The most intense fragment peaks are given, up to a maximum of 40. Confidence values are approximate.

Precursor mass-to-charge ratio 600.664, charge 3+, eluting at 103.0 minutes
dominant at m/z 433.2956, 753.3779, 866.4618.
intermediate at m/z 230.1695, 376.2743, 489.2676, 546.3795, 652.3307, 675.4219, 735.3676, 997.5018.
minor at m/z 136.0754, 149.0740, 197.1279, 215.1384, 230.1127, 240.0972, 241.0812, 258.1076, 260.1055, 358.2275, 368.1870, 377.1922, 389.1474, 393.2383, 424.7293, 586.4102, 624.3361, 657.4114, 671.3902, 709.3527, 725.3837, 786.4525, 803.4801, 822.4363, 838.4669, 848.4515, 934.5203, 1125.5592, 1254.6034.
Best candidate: [TMT6plex]-QMYTLMQEIGK[TMT6plex] [0.99]
Modified residues: a TMT 6/10/11-plex tag on the N-terminus and a TMT 6/10/11-plex tag on K11 | Monoisotopic mass: 1798.9727 Da | Matched intensity: 92% | Protein: Cytochrome P450 6g1 (Cyp6g1, Q9V674) | Protein positions: 148-158 | Precursor neutral mass: 1798.970 Da | Residues whose order the peaks leave open: none
Fragment assignments: y2+ 433.2956, b4+ 753.3779, b5+ 866.4618, y3+ 546.3795, b4-H2O+ 735.3676, y4+ 675.4219, b3+ 652.3307, y1+ 376.2743, b2+ 489.2676, cleaved tag 230.1695, b6+ 997.5018, b1+ 358.2275, b5-H2O+ 848.4515, y5+ 803.4801, y5-NH3+ 786.4525, a5+ 838.4669, int. MQ 260.1055, int. QE 258.1076, a4+ 725.3837, b7+ 1125.5592, y5-H2O++ 393.2383, y4-H2O+ 657.4114, int. QE-H2O 240.0972, immonium Y 136.0754, a3+ 624.3361, int. TL-H2O 197.1279, b8+ 1254.6034, int. MQE 389.1474, y6+ 934.5203, int. QE-CO 230.1127, int. TL 215.1384

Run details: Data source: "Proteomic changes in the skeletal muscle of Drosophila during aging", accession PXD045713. The sample was obtained from Drosophila melanogaster. Sample details: run type: fraction series; strain: w1118; material: thorax (skeletal muscle), male; mixed conditions: age 1 week and 8 weeks; fraction: 4. Enzymatic digestion was performed using trypsin. Fragmentation by HCD; spectra measured on Orbitrap Fusion.